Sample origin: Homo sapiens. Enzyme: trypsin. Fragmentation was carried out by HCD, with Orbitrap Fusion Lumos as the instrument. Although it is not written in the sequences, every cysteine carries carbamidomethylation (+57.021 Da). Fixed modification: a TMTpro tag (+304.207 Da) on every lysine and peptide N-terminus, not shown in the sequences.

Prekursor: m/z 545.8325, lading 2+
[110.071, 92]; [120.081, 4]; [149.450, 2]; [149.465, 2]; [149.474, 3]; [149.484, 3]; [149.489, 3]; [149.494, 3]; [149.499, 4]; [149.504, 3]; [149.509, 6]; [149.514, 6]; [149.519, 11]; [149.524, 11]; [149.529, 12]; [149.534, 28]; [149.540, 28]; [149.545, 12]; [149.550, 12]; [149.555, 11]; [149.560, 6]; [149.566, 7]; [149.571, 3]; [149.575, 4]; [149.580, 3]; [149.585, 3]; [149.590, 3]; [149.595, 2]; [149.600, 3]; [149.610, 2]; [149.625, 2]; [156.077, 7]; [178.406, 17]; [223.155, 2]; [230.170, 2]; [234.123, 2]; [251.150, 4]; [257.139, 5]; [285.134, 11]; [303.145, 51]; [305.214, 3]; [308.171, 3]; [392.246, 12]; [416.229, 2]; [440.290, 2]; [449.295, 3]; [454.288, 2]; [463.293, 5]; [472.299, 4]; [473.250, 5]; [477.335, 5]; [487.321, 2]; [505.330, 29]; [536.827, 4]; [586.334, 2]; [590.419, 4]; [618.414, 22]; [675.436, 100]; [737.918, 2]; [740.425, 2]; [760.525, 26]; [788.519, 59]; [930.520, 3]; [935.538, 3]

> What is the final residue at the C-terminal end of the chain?
R, that is, arginine.

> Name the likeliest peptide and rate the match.
SLIGSPGR
Match confidence: 85%

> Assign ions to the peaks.
416.229: y4; 473.250: y5; 586.334: y6; 392.246: b1; 505.330: b2; 618.414: b3; 675.436: b4; 487.321: b2-H2O; 477.335: a2; 590.419: a3; 536.827: precursor-H2O^2+; 305.214: cleaved tag

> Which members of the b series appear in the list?
b1, b2, b3 and b4.

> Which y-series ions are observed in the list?
y4, y5 and y6.

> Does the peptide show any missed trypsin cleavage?
The peptide contains none.

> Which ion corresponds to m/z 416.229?
The annotation at m/z 416.229 is y4, which stands for the last 4 residues (SPGR), charge 1+.